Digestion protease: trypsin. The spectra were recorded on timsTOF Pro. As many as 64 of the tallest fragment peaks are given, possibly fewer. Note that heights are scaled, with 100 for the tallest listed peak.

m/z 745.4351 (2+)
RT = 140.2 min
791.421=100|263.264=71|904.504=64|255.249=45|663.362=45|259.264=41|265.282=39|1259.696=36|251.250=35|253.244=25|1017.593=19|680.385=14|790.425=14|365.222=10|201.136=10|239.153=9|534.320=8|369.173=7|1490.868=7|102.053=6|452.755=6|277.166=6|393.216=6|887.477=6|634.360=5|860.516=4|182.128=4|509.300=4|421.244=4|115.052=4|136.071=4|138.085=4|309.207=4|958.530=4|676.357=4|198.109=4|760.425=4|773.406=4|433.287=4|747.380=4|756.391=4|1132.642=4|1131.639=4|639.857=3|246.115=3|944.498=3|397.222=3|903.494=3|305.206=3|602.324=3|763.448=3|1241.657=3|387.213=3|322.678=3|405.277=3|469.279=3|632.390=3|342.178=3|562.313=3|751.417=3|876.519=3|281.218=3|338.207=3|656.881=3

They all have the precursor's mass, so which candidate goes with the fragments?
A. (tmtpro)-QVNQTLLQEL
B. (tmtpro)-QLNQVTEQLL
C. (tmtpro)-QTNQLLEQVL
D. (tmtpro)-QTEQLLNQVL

Choice D, (tmtpro)-QTEQLLNQVL.

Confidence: 90%
Fragment matches:
342.178: int NQV
405.277: a1
469.279: int QLLN
534.320: b2
663.362: b3
773.406: b4-H2O
791.421: b4
887.477: b5-NH3
904.504: b5
1017.593: b6
1131.639: b7
1132.642: b7 13C
1259.696: b8